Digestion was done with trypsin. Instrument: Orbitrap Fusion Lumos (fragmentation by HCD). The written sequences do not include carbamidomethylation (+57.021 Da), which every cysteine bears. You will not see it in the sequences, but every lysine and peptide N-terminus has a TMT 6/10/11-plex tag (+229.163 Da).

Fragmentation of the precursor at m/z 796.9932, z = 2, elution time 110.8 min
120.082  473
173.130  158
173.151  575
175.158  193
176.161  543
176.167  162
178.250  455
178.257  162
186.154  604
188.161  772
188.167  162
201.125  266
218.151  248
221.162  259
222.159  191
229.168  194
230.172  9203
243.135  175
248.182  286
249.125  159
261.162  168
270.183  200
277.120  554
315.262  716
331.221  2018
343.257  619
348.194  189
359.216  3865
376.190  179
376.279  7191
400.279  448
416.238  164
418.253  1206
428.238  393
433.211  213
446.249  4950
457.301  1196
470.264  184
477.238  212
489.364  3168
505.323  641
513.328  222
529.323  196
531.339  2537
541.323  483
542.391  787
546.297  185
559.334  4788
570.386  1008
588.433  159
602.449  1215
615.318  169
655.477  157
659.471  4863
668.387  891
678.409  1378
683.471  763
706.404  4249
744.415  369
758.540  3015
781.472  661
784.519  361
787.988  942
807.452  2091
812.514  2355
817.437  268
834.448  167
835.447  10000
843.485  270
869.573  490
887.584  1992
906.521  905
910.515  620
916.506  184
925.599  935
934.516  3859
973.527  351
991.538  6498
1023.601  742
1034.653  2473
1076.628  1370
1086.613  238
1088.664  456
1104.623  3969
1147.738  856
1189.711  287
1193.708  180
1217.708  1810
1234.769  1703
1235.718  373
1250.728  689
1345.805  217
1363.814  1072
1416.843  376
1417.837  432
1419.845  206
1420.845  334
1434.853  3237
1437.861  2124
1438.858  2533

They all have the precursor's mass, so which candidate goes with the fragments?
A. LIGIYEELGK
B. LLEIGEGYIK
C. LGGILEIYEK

Answer: C
Matched b and y fragment ions: 4 for A, 6 for B and 17 for C.

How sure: confident, 99%
Peak labels: 230.172 is tag ion | 315.262 is a1 | 343.257 is b1 | 376.279 is y1 | 400.279 is b2 | 457.301 is b3 | 505.323 is y2 | 542.391 is a4 | 570.386 is b4 | 655.477 is a5 | 668.387 is y3 | 683.471 is b5 | 781.472 is y4 | 784.519 is a6 | 787.988 is parent-H2O 2+ | 812.514 is b6 | 910.515 is y5 | 925.599 is b7 | 1023.601 is y6 | 1088.664 is b8 | 1189.711 is a9 | 1193.708 is y8 | 1217.708 is b9 | 1250.728 is y9